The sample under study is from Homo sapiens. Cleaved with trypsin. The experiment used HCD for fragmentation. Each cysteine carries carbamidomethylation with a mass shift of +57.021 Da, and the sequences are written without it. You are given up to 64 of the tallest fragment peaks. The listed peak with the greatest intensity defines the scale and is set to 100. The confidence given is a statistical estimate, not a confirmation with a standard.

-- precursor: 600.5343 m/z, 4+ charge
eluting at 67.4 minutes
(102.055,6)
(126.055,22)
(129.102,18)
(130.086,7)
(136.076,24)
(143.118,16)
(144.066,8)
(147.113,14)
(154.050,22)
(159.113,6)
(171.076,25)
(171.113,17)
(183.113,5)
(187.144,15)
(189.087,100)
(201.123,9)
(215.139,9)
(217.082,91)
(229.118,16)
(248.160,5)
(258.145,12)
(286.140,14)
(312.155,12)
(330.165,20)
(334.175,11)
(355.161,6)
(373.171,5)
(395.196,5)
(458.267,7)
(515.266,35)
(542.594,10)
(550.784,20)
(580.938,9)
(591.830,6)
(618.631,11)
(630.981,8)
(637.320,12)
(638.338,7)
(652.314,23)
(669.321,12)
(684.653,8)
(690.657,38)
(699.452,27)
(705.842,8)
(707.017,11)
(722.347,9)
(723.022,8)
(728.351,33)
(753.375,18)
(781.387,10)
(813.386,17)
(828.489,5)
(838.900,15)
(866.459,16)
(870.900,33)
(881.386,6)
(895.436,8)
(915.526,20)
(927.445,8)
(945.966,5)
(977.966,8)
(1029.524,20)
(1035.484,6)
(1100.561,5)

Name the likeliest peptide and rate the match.
SELDTIDSQHRVHEDIEM[+15.9949]TK, probability 99%

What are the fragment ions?
102.055	imm(E)
129.102	y1-H2O
130.086	y1-NH3
147.113	y1
187.144	internal TI-CO
189.087	a2
201.123	internal LD-CO
215.139	internal TI
217.082	b2
229.118	internal LD
248.160	y2
312.155	b3-H2O
330.165	b3
395.196	y3
542.594	y13+++
580.938	y14+++
618.631	y15+++
637.320	y5
652.314	y16+++
690.657	y17+++
705.842	y11++
728.351	y18+++
781.387	y13-CH4SO++
813.386	y13++
838.900	y14-CH4SO++
870.900	y14++
881.386	y7
927.445	y15++
945.966	y16-CH4SO++
977.966	y16++
1035.484	y17++

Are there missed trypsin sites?
Cleavage did not occur after R11; the total is 1.